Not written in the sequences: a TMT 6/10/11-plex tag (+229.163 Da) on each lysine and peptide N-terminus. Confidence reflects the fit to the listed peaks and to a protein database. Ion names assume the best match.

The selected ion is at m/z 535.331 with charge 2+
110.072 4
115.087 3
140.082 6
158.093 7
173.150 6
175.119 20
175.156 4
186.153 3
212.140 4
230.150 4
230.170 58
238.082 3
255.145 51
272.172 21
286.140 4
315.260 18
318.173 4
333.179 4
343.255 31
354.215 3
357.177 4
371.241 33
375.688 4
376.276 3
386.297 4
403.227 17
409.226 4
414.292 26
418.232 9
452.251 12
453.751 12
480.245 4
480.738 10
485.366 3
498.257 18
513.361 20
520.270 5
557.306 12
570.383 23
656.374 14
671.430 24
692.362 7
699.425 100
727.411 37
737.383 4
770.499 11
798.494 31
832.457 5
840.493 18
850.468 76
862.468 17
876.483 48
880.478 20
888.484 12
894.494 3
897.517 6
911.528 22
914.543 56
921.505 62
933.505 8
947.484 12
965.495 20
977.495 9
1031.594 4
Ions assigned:
175.119	y1
272.172	y2
371.241	y3
557.306	y5
656.374	y6
727.411	y7
343.255	b1
414.292	b2
513.361	b3
570.383	b4
699.425	b5
798.494	b6
158.093	y1-NH3
255.145	y2-NH3
354.215	y3-NH3
315.260	a1
386.297	a2
485.366	a3
671.430	a5
770.499	a6
286.140	int VGE
357.177	int AVGE
230.170	whole tag
Best candidate: LAVGEVPR, 99%
Elemental formula: C45[13C]4H85N12[15N]O13
Theoretical neutral mass: 1068.6494 Da
Bond coverage: 7 of 7
Source protein: transketolase (TKT, A0A8P0P403)
Precursor neutral mass: 1068.647 Da

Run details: Organism(s): Canis lupus familiaris. Conditions of this sample: strain: MDCK-II. Digested with trypsin. Instrument | Orbitrap Fusion Lumos.